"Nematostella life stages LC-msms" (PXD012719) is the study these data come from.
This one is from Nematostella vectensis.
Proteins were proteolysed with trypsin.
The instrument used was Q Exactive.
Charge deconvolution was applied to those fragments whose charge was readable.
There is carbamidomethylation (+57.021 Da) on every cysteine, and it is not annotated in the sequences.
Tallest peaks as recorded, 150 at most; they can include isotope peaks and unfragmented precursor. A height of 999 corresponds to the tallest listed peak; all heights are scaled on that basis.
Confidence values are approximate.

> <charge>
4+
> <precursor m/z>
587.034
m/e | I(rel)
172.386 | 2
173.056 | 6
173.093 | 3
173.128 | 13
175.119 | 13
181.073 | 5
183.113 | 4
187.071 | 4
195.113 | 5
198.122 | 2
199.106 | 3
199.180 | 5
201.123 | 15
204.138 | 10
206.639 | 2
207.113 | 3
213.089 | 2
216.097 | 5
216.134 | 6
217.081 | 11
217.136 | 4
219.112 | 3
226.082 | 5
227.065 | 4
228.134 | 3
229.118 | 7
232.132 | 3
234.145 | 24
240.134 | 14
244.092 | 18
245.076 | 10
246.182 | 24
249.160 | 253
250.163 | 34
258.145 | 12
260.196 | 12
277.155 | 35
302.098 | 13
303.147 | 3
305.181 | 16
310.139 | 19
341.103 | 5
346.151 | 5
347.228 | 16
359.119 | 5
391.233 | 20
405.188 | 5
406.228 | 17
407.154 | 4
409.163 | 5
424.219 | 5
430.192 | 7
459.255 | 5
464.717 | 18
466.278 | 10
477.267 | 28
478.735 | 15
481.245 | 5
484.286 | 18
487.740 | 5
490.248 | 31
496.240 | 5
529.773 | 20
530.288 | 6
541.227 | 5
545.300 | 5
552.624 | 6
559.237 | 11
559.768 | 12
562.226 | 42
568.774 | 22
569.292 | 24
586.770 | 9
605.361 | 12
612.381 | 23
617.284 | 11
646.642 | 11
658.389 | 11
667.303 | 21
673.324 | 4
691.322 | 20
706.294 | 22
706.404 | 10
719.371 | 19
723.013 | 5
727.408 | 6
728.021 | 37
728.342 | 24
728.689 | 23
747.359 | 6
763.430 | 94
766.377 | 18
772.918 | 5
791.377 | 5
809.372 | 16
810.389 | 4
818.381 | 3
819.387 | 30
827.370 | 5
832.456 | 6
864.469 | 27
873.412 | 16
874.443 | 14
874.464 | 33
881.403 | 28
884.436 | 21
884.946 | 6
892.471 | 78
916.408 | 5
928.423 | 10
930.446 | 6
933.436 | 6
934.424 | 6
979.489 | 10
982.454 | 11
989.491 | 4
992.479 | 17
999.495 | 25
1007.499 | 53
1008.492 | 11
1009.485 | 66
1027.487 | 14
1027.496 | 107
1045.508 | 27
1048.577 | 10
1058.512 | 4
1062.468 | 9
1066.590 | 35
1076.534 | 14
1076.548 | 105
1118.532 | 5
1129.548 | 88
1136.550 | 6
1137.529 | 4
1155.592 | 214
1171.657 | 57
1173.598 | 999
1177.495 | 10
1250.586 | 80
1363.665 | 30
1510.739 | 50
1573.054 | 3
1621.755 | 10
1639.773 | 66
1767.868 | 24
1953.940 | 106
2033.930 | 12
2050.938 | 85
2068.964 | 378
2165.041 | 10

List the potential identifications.
YIDGEKEFLNEDEGTKATASK
Confidence: 99%

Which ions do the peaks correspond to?
2068.964 is y19 | 249.160 is a2 | 1953.940 is y18 | 763.430 is y8 | 2050.938 is y19-18 | 1250.586 is y12 | 892.471 is y9 | 1639.773 is y15 | 1007.499 is y10 | 1510.739 is y14 | 728.021 is y20^3 | 277.155 is b2 | 250.163 is a2+i | 874.464 is y9-18 | 1363.665 is y13 | 477.267 is y5 | 234.145 is y2 | 1767.868 is y16 | 568.774 is y11^2 | 884.436 is y16^2 | 406.228 is y4 | 305.181 is y3 | 302.098 is int DGE | 605.361 is y6 | 559.768 is y11-18^2 | 982.454 is b8 | 617.284 is y12-17^2 | 706.404 is y7 | 1621.755 is y15-18 | 430.192 is int DGEK | 216.134 is y2-18 | 1136.550 is y11 | 747.359 is y14-17^2 | 359.119 is int NED | 459.255 is y5-18 | 1118.532 is y11-18 | 989.491 is y10-18